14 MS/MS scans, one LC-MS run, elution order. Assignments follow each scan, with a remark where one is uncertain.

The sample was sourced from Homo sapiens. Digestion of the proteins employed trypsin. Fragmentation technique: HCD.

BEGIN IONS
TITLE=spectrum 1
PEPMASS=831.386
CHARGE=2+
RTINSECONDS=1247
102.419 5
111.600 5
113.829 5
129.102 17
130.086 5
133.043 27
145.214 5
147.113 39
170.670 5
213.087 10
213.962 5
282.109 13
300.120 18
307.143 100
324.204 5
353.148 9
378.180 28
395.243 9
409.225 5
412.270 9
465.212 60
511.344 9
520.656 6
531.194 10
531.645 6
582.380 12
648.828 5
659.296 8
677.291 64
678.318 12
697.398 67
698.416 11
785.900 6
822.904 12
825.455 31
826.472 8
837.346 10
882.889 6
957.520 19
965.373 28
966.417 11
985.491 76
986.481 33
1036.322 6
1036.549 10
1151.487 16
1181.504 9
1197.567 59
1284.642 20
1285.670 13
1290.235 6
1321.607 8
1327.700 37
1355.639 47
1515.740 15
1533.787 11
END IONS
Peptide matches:
1. LARAVADQC[+57.0215]PDSAC[+57.0215]K (prob. 99%)
Peaks accounted for: 147.113 [y1], 307.143 [y2], 378.180 [y3], 465.212 [y4], 677.291 [y6], 965.373 [y8], 412.270 [b4], 697.398 [b7], 825.455 [b8], 985.491 [b9], 1197.567 [b11], 1355.639 [b13], 678.318 [b13(2+)], 129.102 [y1-H2O], 130.086 [y1-NH3], 324.204 [b3-NH3], 395.243 [b4-NH3], 213.087 [internal-PD], 282.109 [internal-PDS-H2O], 300.120 [internal-PDS], 133.043 [immonium C(cam)]

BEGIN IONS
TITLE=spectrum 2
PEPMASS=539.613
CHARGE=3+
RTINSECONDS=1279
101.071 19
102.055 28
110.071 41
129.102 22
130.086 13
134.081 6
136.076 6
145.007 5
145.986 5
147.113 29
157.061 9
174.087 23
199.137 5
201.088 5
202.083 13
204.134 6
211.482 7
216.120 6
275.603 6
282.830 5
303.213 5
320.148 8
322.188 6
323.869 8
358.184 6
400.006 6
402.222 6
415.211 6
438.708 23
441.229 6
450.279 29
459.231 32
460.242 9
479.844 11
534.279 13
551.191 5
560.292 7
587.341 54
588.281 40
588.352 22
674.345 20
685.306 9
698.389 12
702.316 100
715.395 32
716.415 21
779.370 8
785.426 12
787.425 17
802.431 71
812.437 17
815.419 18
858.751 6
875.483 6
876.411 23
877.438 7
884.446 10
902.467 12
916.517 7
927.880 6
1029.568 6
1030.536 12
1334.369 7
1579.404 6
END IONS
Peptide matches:
1. RSNTENLSQHFRK (prob. 99%)
Peaks accounted for: 147.113 [y1], 303.213 [y2], 450.279 [y3], 587.341 [y4], 715.395 [y5], 802.431 [y6], 1029.568 [y8], 358.184 [b3], 459.231 [b4], 702.316 [b6], 129.102 [y1-H2O], 130.086 [y1-NH3], 174.087 [internal-SN-CO], 202.083 [internal-SN], 101.071 [immonium Q], 102.055 [immonium E], 110.071 [immonium H]

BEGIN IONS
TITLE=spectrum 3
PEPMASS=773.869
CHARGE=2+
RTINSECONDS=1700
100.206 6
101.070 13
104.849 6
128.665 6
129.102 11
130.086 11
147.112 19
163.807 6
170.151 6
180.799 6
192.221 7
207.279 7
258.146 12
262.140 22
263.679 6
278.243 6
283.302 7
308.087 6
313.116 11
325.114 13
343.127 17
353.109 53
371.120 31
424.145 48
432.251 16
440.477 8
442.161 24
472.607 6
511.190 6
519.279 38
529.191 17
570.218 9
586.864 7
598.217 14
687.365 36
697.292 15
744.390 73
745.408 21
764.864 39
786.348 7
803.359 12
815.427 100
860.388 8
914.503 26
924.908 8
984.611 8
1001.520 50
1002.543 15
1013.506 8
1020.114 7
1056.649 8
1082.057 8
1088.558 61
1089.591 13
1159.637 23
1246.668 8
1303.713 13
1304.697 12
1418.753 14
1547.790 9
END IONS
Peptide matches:
1. QN[+0.9840]GSASSVAGPASGLDK (prob. 99%)
Peaks accounted for: 147.112 [y1], 262.140 [y2], 432.251 [y4], 519.279 [y5], 687.365 [y7], 744.390 [y8], 815.427 [y9], 914.503 [y10], 1001.520 [y11], 1088.558 [y12], 803.359 [b9], 860.388 [b10], 129.102 [y1-H2O], 130.086 [y1-NH3], 371.120 [b4-NH3], 442.161 [b5-NH3], 529.191 [b6-NH3], 101.070 [a1], 764.864 [p-H2O(2+)], 258.146 [internal-SVA]

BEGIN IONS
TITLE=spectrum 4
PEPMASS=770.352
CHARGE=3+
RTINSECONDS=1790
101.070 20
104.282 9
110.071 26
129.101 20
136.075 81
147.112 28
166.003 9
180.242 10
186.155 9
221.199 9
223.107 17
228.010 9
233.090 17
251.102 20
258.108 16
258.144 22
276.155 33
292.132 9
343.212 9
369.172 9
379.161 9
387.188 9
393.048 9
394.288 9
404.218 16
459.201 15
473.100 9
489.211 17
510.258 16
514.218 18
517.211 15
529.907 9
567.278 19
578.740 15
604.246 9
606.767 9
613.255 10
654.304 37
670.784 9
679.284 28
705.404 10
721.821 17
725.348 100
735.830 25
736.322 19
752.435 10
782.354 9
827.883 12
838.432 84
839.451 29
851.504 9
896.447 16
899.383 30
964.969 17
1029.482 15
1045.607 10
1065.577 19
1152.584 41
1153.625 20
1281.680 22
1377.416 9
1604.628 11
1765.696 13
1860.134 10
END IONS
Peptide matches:
1. YSEHSGTHQESNLIASYQEK as its M+1 isotope (prob. 90%)
Peaks accounted for: 147.112 [y1], 276.155 [y2], 404.218 [y3], 567.278 [y4], 654.304 [y5], 725.348 [y6], 838.432 [y7], 1065.577 [y9], 1152.584 [y10], 896.447 [y16(2+)], 964.969 [y17(2+)], 1029.482 [y18(2+)], 251.102 [b2], 517.211 [b4], 604.246 [b5], 899.383 [b8], 514.218 [b9(2+)], 578.740 [b10(2+)], 679.284 [b12(2+)], 735.830 [b13(2+)], 827.883 [b15(2+)], 258.144 [y2-H2O], 387.188 [y3-NH3], 233.090 [b2-H2O], 613.255 [b11-H2O(2+)], 223.107 [a2], 489.211 [a4], 258.108 [internal-QE], 292.132 [internal-YQ], 379.161 [internal-SYQ], 101.070 [immonium Q], 110.071 [immonium H], 136.075 [immonium Y]

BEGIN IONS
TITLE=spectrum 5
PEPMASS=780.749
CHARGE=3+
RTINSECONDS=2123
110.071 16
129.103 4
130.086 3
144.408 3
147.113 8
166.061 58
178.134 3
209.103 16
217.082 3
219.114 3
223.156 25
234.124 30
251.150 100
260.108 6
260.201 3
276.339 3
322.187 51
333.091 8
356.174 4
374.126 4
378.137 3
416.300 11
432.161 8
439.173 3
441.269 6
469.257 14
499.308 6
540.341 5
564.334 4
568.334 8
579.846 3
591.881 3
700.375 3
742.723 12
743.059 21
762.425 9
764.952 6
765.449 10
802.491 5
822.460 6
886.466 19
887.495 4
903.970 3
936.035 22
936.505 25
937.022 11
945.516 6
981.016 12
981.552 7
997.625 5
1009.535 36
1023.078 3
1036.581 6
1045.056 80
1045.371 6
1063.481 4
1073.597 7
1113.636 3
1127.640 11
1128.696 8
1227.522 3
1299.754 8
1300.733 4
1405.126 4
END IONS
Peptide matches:
1. IHAFVQDTTLSEPRQAEIRK as its M+1 isotope (prob. 90%)
Peaks accounted for: 147.113 [y1], 416.300 [y3], 499.308 [y8(2+)], 886.466 [y15(2+)], 1009.535 [y17(2+)], 1045.056 [y18(2+)], 742.723 [y19(3+)], 251.150 [b2], 322.187 [b3], 469.257 [b4], 568.334 [b5], 129.103 [y1-H2O], 130.086 [y1-NH3], 223.156 [a2], 209.103 [internal-HA], 217.082 [internal-DT], 219.114 [internal-AF], 356.174 [internal-HAF], 110.071 [immonium H], 743.059 [y19(3+) 13C]

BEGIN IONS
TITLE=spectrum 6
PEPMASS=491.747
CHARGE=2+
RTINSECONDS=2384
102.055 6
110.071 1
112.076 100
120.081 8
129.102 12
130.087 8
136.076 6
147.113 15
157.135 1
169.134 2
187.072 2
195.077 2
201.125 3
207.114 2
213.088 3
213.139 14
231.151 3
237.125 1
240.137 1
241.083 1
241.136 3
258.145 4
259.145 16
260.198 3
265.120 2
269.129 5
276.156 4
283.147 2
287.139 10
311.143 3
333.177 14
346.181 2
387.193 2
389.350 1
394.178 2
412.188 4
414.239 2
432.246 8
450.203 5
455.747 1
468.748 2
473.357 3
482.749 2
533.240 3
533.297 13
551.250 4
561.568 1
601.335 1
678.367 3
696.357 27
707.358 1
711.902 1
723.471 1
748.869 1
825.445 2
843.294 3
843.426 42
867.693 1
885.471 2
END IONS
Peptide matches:
1. [+42.0106]-PFYTVGEK (prob. 99%)
Peaks accounted for: 147.113 [y1], 276.156 [y2], 333.177 [y3], 432.246 [y4], 533.297 [y5], 696.357 [y6], 843.426 [y7], 287.139 [b2], 450.203 [b3], 551.250 [b4], 129.102 [y1-H2O], 130.087 [y1-NH3], 258.145 [y2-H2O], 414.239 [y4-H2O], 269.129 [b2-H2O], 533.240 [b4-H2O], 112.076 [a1], 259.145 [a2], 187.072 [internal-GE], 201.125 [internal-TV], 237.125 [internal-YT-CO], 265.120 [internal-YT], 394.178 [internal-FYT-H2O], 412.188 [internal-FYT], 102.055 [immonium E], 120.081 [immonium F], 136.076 [immonium Y]

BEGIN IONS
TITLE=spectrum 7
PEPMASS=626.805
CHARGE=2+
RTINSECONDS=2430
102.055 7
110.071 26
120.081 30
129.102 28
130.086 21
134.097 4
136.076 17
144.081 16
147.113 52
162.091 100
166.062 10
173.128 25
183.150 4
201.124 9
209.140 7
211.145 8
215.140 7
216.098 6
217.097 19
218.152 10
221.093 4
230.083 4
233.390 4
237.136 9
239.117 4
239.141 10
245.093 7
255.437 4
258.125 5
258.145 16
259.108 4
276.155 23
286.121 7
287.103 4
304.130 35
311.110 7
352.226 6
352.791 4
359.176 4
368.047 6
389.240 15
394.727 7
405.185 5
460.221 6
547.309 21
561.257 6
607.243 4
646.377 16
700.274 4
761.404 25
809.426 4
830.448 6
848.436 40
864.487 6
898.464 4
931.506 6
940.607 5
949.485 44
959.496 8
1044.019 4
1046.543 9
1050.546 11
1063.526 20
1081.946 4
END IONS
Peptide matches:
1. [+42.0106]-FNTSDVSAIEK (prob. 99%)
Peaks accounted for: 147.113 [y1], 276.155 [y2], 389.240 [y3], 547.309 [y5], 646.377 [y6], 761.404 [y7], 848.436 [y8], 949.485 [y9], 1063.526 [y10], 304.130 [b2], 129.102 [y1-H2O], 130.086 [y1-NH3], 258.145 [y2-H2O], 286.121 [b2-H2O], 287.103 [b2-NH3], 162.091 [a1], 216.098 [internal-NT], 102.055 [immonium E], 120.081 [immonium F]

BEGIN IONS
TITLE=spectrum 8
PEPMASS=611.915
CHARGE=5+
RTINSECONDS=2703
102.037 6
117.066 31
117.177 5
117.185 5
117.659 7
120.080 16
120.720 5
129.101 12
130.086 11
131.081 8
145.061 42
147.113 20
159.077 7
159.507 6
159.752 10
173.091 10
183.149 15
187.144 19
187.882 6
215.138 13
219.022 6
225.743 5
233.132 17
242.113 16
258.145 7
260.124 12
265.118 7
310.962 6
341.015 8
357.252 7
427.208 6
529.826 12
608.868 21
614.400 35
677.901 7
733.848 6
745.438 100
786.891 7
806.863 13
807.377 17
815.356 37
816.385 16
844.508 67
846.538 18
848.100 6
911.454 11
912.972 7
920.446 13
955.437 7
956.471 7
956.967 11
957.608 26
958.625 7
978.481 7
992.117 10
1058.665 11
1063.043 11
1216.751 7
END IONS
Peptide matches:
1. SGNEGREFYM[+15.9949]RQTGPISATLVMTRPIK (prob. 90%)
Peaks accounted for: 147.113 [y1], 357.252 [y3], 614.400 [y5], 745.438 [y6], 844.508 [y7], 957.608 [y8], 529.826 [y9(2+)], 608.868 [y11(2+)], 145.061 [b2], 815.356 [b14(2+)], 129.101 [y1-H2O], 130.086 [y1-NH3], 955.437 [b17-NH3(2+)], 117.066 [a2], 131.081 [internal-TG-CO], 159.077 [internal-TG], 173.091 [internal-AT], 187.144 [internal-TL-CO], 215.138 [internal-TL], 242.113 [internal-SAT-H2O], 260.124 [internal-SAT], 120.080 [immonium F]

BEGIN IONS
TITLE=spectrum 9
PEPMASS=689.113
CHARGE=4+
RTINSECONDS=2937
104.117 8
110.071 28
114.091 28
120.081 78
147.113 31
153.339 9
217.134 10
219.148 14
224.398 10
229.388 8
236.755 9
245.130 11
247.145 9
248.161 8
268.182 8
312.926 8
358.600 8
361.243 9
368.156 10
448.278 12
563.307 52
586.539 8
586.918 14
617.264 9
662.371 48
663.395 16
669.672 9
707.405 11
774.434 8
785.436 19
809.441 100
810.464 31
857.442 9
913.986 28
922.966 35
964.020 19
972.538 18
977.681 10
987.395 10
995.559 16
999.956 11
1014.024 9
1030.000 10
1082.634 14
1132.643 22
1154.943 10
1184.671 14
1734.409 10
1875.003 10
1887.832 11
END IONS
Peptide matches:
1. [+43.0058]-VTGPRLVSNHSLHETSSVFVDSLTK (prob. 90%)
Peaks accounted for: 147.113 [y1], 248.161 [y2], 361.243 [y3], 448.278 [y4], 563.307 [y5], 662.371 [y6], 809.441 [y7], 995.559 [y9], 219.148 [internal-VF-CO], 247.145 [internal-VF], 368.156 [internal-HET], 110.071 [immonium H], 120.081 [immonium F]

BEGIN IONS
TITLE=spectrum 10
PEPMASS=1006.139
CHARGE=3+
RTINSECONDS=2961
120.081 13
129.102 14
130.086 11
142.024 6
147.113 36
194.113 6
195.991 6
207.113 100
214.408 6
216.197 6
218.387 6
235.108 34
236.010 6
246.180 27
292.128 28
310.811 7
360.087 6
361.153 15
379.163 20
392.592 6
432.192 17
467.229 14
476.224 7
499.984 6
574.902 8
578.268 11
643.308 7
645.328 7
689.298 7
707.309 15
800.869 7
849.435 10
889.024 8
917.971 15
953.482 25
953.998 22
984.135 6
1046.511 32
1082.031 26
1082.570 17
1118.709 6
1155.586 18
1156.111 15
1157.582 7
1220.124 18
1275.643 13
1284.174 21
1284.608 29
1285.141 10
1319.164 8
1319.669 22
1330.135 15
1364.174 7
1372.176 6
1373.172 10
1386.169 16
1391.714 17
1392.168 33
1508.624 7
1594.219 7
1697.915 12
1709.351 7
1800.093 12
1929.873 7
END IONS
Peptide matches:
1. SFGSAQEFAWAHDSSEYAIRESNSIVK (prob. 90%)
Peaks accounted for: 147.113 [y1], 246.180 [y2], 849.435 [y15(2+)], 953.482 [y17(2+)], 1046.511 [y18(2+)], 1082.031 [y19(2+)], 235.108 [b2], 292.128 [b3], 379.163 [b4], 578.268 [b6], 707.309 [b7], 129.102 [y1-H2O], 130.086 [y1-NH3], 1391.714 [y12-NH3], 361.153 [b4-H2O], 432.192 [b5-H2O], 689.298 [b7-H2O], 207.113 [a2], 120.081 [immonium F]

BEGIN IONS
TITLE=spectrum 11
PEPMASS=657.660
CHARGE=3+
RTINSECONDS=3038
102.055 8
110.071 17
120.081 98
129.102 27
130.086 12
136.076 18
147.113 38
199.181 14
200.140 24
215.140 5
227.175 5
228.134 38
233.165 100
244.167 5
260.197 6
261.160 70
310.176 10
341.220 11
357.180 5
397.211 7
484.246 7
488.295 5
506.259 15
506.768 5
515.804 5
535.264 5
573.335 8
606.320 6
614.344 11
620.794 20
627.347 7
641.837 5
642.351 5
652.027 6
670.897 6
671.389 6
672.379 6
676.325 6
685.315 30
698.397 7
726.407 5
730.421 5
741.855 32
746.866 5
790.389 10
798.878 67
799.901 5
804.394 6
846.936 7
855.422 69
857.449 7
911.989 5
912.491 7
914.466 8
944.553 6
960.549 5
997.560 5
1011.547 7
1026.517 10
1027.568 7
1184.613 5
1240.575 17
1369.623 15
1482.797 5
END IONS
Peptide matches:
1. FLINLEGGDIREESSYK as its M+1 isotope (prob. 90%)
Peaks accounted for: 147.113 [y1], 310.176 [y2], 397.211 [y3], 506.259 [y8(2+)], 1240.575 [y11], 620.794 [y11(2+)], 1369.623 [y12], 685.315 [y12(2+)], 741.855 [y13(2+)], 798.878 [y14(2+)], 855.422 [y15(2+)], 261.160 [b2], 129.102 [y1-H2O], 130.086 [y1-NH3], 606.320 [b11-NH3(2+)], 233.165 [a2], 199.181 [internal-LI-CO], 200.140 [internal-IN-CO], 227.175 [internal-LI], 228.134 [internal-IN], 341.220 [internal-LIN], 102.055 [immonium E], 120.081 [immonium F], 136.076 [immonium Y]

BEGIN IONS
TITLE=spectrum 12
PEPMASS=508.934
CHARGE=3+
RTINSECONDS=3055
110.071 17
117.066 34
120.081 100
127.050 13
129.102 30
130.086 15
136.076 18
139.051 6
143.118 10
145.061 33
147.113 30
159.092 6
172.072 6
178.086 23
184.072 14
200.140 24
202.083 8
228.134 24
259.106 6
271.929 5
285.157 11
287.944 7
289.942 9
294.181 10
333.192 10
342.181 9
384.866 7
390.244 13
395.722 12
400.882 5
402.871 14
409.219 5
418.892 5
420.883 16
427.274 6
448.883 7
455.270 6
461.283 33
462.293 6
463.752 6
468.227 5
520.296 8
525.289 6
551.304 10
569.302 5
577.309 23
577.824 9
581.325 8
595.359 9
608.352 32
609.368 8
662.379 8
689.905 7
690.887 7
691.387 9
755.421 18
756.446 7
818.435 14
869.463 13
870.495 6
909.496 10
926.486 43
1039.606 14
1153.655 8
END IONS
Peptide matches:
1. GSGGLNLGNFFASRK (prob. 99%)
Peaks accounted for: 147.113 [y1], 390.244 [y3], 461.283 [y4], 608.352 [y5], 755.421 [y6], 869.463 [y7], 926.486 [y8], 577.309 [y10(2+)], 145.061 [b2], 202.083 [b3], 259.106 [b4], 129.102 [y1-H2O], 130.086 [y1-NH3], 127.050 [b2-H2O], 184.072 [b3-H2O], 117.066 [a2], 172.072 [internal-GN], 200.140 [internal-LN-CO], 228.134 [internal-LN], 285.157 [internal-GLN], 120.081 [immonium F]

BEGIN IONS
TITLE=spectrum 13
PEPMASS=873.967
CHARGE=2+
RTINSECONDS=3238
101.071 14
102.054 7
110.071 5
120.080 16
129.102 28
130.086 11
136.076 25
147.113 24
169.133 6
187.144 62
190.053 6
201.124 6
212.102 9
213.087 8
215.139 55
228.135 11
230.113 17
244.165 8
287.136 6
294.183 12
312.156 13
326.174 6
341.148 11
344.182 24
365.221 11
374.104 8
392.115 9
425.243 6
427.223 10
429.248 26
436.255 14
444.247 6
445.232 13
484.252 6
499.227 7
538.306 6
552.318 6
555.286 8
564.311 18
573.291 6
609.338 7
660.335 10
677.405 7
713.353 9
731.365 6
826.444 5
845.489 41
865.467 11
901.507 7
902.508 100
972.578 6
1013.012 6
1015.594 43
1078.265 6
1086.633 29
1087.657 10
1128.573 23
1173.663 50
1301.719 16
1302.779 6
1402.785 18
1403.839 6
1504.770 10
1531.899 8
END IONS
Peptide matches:
1. TLETQSALGPALQAAFK as its M+1 isotope (prob. 90%)
Peaks accounted for: 147.113 [y1], 294.183 [y2], 365.221 [y3], 436.255 [y4], 564.311 [y5], 677.405 [y6], 845.489 [y8], 902.508 [y9], 1015.594 [y10], 1086.633 [y11], 1173.663 [y12], 1301.719 [y13], 1402.785 [y14], 215.139 [b2], 344.182 [b3], 445.232 [b4], 573.291 [b5], 731.365 [b7], 129.102 [y1-H2O], 130.086 [y1-NH3], 326.174 [b3-H2O], 427.223 [b4-H2O], 555.286 [b5-H2O], 713.353 [b7-H2O], 826.444 [b8-H2O], 187.144 [a2], 212.102 [internal-TQ-H2O], 230.113 [internal-TQ], 287.136 [internal-QSA], 552.318 [internal-PALQAA], 101.071 [immonium Q], 102.054 [immonium E], 120.080 [immonium F]

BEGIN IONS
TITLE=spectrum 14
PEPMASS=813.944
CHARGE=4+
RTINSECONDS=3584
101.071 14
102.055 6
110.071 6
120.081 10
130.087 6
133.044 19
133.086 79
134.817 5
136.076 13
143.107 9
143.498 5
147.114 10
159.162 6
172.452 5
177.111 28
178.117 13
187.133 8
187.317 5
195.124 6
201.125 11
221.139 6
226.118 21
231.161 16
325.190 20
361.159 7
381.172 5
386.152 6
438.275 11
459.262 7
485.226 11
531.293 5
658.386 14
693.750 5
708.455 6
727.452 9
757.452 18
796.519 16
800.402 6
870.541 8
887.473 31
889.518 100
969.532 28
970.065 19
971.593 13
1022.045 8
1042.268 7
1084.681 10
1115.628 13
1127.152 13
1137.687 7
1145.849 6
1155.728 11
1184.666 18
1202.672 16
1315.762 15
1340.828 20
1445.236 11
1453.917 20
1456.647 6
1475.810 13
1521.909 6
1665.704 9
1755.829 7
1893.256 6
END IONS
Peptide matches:
1. LVRM[+15.9949]AATQIDSLC[+57.0215]PQVINAALTLAARPQSK (prob. 60%)
2. other (prob. 40%)
Peaks accounted for: 147.114 [y1], 459.262 [y4], 889.518 [y17(2+)], 969.532 [y18(2+)], 887.473 [b8], 130.087 [y1-NH3], 1137.687 [y11-H2O], 325.190 [internal-PQV], 386.152 [internal-C[+57.0215]PQ], 101.071 [immonium Q], 133.044 [immonium C(cam)]